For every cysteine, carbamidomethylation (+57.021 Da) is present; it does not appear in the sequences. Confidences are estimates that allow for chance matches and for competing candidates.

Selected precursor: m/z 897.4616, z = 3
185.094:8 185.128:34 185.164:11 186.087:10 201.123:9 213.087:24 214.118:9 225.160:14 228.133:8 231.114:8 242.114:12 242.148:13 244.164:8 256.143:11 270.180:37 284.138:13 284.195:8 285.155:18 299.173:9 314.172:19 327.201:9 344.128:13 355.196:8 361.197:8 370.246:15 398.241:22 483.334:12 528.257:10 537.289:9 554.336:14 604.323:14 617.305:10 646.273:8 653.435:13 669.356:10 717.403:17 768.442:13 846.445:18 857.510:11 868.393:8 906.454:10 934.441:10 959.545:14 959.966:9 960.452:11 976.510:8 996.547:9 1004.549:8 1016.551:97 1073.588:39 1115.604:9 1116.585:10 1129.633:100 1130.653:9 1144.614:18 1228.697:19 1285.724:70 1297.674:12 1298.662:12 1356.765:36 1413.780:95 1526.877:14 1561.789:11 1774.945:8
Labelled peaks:
1073.59  y9
185.13  b2
314.17  b3
1144.61  y10
768.44  y6
537.29  y9++
Proposed sequence: LAEFPDMLAAASSELAPHAVAFYLR
Reliability: 60%

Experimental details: The sample originates from Cupriavidus metallidurans CH34. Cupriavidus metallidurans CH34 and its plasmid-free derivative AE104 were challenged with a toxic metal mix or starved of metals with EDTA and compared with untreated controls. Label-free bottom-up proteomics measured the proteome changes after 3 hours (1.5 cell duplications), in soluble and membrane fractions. Protein digestion was performed with trypsin. Acquisition: HCD on Orbitrap Exploris 480.